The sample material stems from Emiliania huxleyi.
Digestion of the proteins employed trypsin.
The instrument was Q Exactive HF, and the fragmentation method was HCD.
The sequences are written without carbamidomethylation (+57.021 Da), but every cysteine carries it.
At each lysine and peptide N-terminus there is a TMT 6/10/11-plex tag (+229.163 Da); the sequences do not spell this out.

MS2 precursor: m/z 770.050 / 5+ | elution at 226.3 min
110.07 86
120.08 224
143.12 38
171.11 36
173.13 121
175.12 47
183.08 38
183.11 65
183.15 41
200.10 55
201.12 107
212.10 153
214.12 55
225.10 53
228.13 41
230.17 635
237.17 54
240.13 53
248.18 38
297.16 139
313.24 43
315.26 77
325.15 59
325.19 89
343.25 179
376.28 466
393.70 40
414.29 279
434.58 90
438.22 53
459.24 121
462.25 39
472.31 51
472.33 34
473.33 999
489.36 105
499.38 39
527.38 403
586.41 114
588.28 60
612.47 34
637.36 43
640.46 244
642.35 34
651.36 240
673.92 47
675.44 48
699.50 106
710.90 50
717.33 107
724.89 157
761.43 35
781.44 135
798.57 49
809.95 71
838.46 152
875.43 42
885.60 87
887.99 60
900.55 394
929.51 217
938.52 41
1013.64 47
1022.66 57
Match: NDEELNKFLGGVTVAQGGVLPNIHSVLLPK
Match confidence: 0.99
PTMs: only the fixed ones
Theoretical neutral mass: 3845.2023 Da
Intensity explained: 67%
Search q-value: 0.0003
Precursor neutral mass: 3845.214 Da
Fragment matches:
| m/z | ion |
|---|---|
| 376.28 | y1 |
| 473.33 | y2 |
| 237.17 | y2 2+ |
| 586.41 | y3 |
| 699.50 | y4 |
| 798.57 | y5 |
| 885.60 | y6 |
| 1022.66 | y7 |
| 673.92 | y10 2+ |
| 459.24 | b2 |
| 588.28 | b3 |
| 717.33 | b4 |
| 651.36 | b7 2+ |
| 724.89 | b8 2+ |
| 781.44 | b9 2+ |
| 809.95 | b10 2+ |
| 838.46 | b11 2+ |
| 887.99 | b12 2+ |
| 938.52 | b13 2+ |
| 642.35 | b7-H2O 2+ |
| 929.51 | b13-H2O 2+ |
| 143.12 | int. LG-CO |
| 171.11 | int. LG |
| 173.13 | int. VT-CO |
| 183.11 | int. VT-H2O |
| 200.10 | int. AQ |
| 201.12 | int. VT |
| 212.10 | int. PN |
| 214.12 | int. GGV |
| 225.10 | int. HS |
| 228.13 | int. LN |
| 325.19 | int. LPN |
| 462.25 | int. PNIH |
| 472.31 | int. NK |
| 675.44 | int. KFLG |
| 110.07 | immonium H |
| 120.08 | immonium F |
| 230.17 | cleaved tag |